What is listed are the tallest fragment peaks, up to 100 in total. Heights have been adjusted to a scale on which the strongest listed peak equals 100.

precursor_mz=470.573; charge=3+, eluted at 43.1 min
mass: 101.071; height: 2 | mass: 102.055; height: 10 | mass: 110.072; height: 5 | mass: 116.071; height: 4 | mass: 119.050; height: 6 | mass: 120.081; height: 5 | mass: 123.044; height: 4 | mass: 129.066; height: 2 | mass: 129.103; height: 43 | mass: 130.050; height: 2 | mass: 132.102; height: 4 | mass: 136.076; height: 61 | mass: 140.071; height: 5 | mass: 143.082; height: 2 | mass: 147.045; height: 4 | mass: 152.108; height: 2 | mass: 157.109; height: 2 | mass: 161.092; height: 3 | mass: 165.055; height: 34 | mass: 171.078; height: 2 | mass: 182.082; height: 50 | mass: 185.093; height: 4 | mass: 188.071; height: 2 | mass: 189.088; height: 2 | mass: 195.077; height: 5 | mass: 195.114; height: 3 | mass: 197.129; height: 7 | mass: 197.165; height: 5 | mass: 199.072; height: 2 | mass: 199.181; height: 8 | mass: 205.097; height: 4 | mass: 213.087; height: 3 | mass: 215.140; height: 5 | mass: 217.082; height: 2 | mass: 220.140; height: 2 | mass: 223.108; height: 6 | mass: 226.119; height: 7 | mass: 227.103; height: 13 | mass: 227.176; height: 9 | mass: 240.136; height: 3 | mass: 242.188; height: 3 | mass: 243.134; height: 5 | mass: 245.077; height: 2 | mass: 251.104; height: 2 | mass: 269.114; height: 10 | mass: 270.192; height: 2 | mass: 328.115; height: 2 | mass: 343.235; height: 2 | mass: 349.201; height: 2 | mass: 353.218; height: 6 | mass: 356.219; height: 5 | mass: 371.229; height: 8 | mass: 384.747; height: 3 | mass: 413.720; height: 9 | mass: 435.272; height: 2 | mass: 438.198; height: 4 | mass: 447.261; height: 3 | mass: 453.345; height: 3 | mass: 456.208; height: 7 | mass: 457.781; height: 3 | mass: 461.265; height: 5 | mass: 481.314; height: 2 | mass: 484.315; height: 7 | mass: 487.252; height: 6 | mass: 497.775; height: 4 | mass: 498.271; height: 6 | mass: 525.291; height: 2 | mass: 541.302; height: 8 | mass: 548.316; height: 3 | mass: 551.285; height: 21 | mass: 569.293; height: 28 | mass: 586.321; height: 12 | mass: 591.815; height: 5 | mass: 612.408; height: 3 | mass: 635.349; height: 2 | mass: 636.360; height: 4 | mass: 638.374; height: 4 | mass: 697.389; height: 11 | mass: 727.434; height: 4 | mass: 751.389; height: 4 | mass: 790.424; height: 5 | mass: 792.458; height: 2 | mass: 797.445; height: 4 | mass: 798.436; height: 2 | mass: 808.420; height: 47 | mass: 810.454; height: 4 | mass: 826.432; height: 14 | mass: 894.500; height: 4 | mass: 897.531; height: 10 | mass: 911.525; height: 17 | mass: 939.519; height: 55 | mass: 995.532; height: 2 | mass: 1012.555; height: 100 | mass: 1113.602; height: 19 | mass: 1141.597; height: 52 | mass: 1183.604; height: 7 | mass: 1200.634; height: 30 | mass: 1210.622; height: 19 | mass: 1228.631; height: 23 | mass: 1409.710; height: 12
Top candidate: RTRQLLEDESY (prob. 0.99)
Modifications: none
Elemental formula: C59H96N18O22
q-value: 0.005
From protein: Progesterone receptor (PGR, P06401)
Position in protein: 319-329
Protein's organism: Homo sapiens
Residues the ladder does not order: R1-L6
Fragment ions:
  1012.555 b8
  136.076 immonium Y
  1141.597 b9
  182.082 y1
  1200.634 a10
  1228.631 b10
  1113.602 a9
  1210.622 b10-H2O
  1409.710 prec
  897.531 b7
  269.114 y2
  102.055 immonium E
  498.271 b8-NH3²⁺
  356.219 internal-LLE
  497.775 b8-H2O²⁺
  638.374 b5-NH3
  384.747 b6²⁺
  525.291 b4-NH3
  251.104 y2-H2O
  995.532 b8-NH3
  101.071 immonium Q

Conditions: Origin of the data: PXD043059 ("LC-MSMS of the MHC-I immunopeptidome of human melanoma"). In terms of species, the sample is from Homo sapiens. Sample details: extract: MHC class I immunoprecipitated peptides. The spectra come from peptides that were not subjected to protease digestion. Recorded on orbitrap.